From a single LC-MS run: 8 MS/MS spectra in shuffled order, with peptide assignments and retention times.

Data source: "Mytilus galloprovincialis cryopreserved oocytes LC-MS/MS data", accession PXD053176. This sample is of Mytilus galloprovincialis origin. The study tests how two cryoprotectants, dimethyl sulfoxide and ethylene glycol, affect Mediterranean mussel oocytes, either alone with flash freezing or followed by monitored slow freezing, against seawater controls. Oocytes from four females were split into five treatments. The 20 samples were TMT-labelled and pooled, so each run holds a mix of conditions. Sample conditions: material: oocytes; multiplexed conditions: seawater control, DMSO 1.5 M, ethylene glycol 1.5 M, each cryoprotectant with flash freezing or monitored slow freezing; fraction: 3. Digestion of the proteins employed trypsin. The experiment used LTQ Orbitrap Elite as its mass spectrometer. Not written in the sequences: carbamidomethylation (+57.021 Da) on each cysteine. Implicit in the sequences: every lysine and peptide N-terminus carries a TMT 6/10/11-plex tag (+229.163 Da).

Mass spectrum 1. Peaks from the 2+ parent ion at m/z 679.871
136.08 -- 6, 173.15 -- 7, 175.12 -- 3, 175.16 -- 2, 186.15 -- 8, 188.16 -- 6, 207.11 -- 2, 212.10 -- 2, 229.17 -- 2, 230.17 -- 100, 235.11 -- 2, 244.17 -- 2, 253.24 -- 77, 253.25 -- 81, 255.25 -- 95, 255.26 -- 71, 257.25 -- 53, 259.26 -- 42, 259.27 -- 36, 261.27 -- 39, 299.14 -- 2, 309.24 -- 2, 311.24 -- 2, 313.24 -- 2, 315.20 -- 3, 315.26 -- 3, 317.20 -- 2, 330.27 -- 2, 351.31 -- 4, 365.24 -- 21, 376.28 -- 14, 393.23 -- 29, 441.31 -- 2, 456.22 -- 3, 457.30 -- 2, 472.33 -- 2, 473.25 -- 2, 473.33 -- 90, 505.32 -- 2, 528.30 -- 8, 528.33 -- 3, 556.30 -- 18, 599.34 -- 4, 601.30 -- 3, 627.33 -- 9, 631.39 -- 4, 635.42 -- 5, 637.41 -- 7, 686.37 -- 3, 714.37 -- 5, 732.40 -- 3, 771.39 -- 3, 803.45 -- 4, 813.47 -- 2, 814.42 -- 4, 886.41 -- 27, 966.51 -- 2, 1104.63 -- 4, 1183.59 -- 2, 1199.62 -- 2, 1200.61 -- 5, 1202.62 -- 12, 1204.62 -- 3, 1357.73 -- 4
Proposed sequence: YYASGDPK, high
Matched peaks: 136.08 (Imm-Y), 230.17 (whole tag), 365.24 (a1), 376.28 (y1), 393.23 (b1), 473.33 (y2), 528.30 (a2), 556.30 (b2), 599.34 (a3), 627.33 (b3), 686.37 (a4), 714.37 (b4), 732.40 (y5), 771.39 (b5), 803.45 (y6), 886.41 (b6), 966.51 (y7)
Elution time: 74.6 minutes

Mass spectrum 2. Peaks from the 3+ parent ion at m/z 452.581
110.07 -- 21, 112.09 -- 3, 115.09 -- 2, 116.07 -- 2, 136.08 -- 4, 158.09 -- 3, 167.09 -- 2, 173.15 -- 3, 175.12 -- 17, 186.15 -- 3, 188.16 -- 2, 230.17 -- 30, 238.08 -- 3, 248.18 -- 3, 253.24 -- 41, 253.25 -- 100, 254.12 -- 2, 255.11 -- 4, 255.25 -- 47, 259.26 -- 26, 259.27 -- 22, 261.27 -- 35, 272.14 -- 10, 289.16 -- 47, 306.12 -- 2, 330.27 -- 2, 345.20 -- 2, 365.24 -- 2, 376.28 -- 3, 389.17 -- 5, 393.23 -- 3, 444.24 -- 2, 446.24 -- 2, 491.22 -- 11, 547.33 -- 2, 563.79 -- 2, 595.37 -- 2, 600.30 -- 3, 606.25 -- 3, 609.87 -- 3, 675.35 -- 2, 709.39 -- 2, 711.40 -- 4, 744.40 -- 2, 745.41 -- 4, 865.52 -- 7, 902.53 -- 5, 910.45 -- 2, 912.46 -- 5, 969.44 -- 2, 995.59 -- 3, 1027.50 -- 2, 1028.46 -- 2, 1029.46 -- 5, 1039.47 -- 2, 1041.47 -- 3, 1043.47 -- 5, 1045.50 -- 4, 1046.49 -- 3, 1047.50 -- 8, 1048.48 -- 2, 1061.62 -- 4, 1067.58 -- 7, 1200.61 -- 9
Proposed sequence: YKDSDNR, high
Matched peaks: 112.09 (Imm-R-NH3), 136.08 (Imm-Y), 158.09 (y1-NH3), 175.12 (y1), 230.17 (whole tag), 272.14 (y2-NH3), 289.16 (y2), 365.24 (a1), 393.23 (b1), 491.22 (y4), 606.25 (y5), 865.52 (b3), 1067.58 (b5)
Elution time: 41.1 minutes

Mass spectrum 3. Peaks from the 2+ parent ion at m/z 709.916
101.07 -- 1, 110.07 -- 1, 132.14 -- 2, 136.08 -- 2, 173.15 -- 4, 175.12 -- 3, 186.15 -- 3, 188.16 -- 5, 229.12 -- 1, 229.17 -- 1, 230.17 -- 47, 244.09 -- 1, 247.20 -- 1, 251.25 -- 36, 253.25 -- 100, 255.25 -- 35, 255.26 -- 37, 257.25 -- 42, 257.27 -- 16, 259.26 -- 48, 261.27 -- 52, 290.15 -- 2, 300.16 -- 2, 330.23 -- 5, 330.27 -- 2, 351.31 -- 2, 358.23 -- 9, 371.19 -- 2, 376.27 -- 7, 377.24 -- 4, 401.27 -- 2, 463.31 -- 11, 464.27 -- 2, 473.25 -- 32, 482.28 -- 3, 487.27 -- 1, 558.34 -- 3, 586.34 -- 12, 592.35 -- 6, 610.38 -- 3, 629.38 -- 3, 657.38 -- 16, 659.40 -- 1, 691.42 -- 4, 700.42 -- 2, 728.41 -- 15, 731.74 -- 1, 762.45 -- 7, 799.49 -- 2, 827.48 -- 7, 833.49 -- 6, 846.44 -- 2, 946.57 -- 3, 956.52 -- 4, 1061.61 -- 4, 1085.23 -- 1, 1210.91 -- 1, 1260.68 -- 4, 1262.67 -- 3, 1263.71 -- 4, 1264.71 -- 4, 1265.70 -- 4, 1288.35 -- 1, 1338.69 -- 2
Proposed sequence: QDLAAVESK, high
Matched peaks: 101.07 (Imm-Q), 230.17 (whole tag), 300.16 (int DLA), 330.23 (a1), 358.23 (b1), 371.19 (int DLAA), 376.27 (y1), 463.31 (y2), 473.25 (b2), 558.34 (a3), 586.34 (b3), 592.35 (y3), 629.38 (a4), 657.38 (b4), 691.42 (y4), 700.42 (a5), 728.41 (b5), 762.45 (y5), 799.49 (a6), 827.48 (b6), 833.49 (y6), 946.57 (y7), 956.52 (b7), 1061.61 (y8)
Elution time: 90.0 minutes

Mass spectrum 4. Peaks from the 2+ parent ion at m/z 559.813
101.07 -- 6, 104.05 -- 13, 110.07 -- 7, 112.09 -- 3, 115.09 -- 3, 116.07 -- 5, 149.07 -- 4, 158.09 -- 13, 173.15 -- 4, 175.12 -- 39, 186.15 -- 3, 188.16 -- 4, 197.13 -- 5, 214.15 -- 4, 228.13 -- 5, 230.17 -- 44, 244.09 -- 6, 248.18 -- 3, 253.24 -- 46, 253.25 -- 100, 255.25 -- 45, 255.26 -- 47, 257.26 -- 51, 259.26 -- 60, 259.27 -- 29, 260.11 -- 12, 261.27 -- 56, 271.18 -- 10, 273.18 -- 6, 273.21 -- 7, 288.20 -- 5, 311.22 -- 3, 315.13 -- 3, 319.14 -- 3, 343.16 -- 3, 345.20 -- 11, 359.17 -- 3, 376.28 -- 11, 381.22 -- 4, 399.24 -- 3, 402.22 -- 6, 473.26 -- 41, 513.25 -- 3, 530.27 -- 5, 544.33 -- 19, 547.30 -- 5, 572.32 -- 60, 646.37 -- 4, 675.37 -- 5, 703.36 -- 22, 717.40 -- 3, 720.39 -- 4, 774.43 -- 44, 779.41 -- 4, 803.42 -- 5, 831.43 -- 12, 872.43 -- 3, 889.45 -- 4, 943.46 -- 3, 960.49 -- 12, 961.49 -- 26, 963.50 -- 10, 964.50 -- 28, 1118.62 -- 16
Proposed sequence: DGAVMQIR, high
Matched peaks: 101.07 (Imm-Q), 104.05 (Imm-M), 112.09 (Imm-R-NH3), 158.09 (y1-NH3), 175.12 (y1), 228.13 (int GAV), 230.17 (whole tag), 271.18 (y2-NH3), 288.20 (y2), 345.20 (b1), 359.17 (int VMQ), 399.24 (y3-NH3), 402.22 (b2), 473.26 (b3), 530.27 (y4-NH3), 544.33 (a4), 547.30 (y4), 572.32 (b4), 646.37 (y5), 675.37 (a5), 703.36 (b5), 717.40 (y6), 774.43 (y7), 803.42 (a6), 831.43 (b6), 1118.62 (p)
Elution time: 79.2 minutes

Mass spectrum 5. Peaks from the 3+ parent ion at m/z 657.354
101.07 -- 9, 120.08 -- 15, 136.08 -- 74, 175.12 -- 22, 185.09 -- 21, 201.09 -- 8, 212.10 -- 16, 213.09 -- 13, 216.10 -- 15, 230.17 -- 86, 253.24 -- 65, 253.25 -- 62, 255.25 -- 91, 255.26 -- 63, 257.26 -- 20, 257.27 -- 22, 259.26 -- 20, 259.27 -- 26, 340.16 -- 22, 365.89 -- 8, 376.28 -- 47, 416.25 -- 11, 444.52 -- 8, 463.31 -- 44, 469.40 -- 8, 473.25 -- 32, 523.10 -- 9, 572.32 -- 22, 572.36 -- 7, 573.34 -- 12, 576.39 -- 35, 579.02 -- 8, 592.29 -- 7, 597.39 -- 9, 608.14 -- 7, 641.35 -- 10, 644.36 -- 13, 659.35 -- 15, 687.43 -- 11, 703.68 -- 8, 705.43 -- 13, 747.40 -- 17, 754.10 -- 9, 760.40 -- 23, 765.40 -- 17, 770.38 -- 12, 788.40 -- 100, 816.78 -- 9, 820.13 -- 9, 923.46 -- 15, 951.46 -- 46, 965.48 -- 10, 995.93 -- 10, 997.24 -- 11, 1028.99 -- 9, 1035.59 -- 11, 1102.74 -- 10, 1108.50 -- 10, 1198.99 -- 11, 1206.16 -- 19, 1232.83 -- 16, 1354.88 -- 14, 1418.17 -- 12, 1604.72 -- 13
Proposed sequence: NEVSEYVSQELSK, high
Matched peaks: 101.07 (Imm-Q), 136.08 (Imm-Y), 230.17 (whole tag), 376.28 (y1), 463.31 (y2), 473.25 (b2), 572.32 (b3), 576.39 (y3), 641.35 (b4-H2O), 659.35 (b4), 687.43 (y4-H2O), 705.43 (y4), 760.40 (a5), 770.38 (b5-H2O), 788.40 (b5), 951.46 (b6)
Elution time: 132.1 minutes

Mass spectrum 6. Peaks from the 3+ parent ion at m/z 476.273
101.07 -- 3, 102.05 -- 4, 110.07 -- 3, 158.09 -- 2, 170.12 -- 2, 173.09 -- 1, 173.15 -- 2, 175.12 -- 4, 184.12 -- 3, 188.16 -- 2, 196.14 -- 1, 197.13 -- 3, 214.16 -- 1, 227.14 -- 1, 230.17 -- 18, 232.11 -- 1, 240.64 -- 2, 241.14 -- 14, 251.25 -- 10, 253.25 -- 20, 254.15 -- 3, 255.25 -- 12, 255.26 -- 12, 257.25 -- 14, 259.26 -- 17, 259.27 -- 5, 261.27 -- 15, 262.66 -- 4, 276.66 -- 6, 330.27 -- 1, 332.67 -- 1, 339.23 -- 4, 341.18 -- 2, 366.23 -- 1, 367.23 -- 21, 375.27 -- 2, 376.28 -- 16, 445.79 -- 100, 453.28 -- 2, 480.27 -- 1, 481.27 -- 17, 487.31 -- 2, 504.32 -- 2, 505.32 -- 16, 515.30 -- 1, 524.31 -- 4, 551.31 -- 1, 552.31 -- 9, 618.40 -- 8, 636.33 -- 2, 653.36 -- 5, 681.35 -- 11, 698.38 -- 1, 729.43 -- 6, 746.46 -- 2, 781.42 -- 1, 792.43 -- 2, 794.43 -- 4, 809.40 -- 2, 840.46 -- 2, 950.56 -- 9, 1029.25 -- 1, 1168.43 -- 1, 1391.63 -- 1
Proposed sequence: HNAEQLEK, high
Matched peaks: 101.07 (Imm-Q), 102.05 (Imm-E), 110.07 (Imm-H), 184.12 (b1 2+), 230.17 (whole tag), 241.14 (b2 2+), 276.66 (b3 2+), 332.67 (b4-NH3 2+), 339.23 (a1), 341.18 (b4 2+), 367.23 (b1), 376.28 (y1), 453.28 (a2), 481.27 (b2), 487.31 (y2-H2O), 505.32 (y2), 524.31 (a3), 552.31 (b3), 618.40 (y3), 653.36 (a4), 681.35 (b4), 729.43 (y4-NH3), 746.46 (y4), 781.42 (a5), 809.40 (b5)
Elution time: 49.8 minutes

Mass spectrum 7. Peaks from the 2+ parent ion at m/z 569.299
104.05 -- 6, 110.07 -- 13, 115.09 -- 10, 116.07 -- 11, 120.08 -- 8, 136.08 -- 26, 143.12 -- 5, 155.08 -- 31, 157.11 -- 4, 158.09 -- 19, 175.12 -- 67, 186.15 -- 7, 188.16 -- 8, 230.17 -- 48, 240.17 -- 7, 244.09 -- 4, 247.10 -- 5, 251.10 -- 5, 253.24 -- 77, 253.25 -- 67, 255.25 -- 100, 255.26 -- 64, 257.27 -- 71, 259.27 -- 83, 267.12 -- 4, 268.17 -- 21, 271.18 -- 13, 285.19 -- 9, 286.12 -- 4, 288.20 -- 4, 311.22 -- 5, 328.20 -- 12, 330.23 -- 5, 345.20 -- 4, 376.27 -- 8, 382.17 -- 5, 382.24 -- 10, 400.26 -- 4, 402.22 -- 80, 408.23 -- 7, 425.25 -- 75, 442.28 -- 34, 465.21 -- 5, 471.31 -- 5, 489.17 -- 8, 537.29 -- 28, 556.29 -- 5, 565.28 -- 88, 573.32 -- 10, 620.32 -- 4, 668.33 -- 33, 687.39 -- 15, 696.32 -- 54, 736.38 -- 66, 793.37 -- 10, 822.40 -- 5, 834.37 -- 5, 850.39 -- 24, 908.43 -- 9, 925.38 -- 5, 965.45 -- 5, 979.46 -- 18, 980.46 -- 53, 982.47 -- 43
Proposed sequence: GDYMPGLR, high
Matched peaks: 104.05 (Imm-M), 136.08 (Imm-Y), 155.08 (int PG), 157.11 (y1-H2O), 158.09 (y1-NH3), 175.12 (y1), 230.17 (whole tag), 268.17 (int PGL), 271.18 (y2-NH3), 286.12 (int MPG), 288.20 (y2), 328.20 (y3-NH3), 402.22 (b2), 425.25 (y4-NH3), 442.28 (y4), 537.29 (a3), 556.29 (y5-NH3), 565.28 (b3), 573.32 (y5), 668.33 (a4), 696.32 (b4), 736.38 (y6), 793.37 (b5), 822.40 (a6), 834.37 (y7-NH3), 850.39 (b6)
Elution time: 94.4 minutes

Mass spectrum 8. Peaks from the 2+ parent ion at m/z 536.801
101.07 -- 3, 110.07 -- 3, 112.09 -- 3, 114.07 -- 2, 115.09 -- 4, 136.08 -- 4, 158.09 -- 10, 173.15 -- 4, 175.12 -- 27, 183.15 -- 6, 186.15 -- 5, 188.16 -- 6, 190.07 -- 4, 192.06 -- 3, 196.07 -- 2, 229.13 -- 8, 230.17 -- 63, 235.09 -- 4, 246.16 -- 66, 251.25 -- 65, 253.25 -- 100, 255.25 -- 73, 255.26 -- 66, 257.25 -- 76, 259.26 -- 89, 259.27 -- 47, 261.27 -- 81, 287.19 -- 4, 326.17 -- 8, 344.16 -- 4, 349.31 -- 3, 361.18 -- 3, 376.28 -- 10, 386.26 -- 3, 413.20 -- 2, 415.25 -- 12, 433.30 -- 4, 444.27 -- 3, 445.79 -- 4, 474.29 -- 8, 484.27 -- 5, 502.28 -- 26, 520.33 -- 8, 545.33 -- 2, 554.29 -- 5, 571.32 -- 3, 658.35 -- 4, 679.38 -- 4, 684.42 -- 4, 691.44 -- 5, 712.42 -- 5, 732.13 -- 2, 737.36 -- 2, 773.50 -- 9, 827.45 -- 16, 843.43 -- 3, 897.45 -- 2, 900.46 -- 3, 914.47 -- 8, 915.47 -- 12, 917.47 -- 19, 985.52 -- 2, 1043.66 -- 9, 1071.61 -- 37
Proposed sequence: GQSPIDAR, high
Matched peaks: 101.07 (Imm-Q), 112.09 (Imm-R-NH3), 158.09 (y1-NH3), 175.12 (y1), 229.13 (y2-NH3), 230.17 (whole tag), 246.16 (y2), 287.19 (b1), 344.16 (y3-NH3), 361.18 (y3), 415.25 (b2), 474.29 (a3), 484.27 (b3-H2O), 502.28 (b3), 554.29 (y5-NH3), 571.32 (y5), 658.35 (y6), 684.42 (a5), 712.42 (b5), 827.45 (b6)
Elution time: 52.4 minutes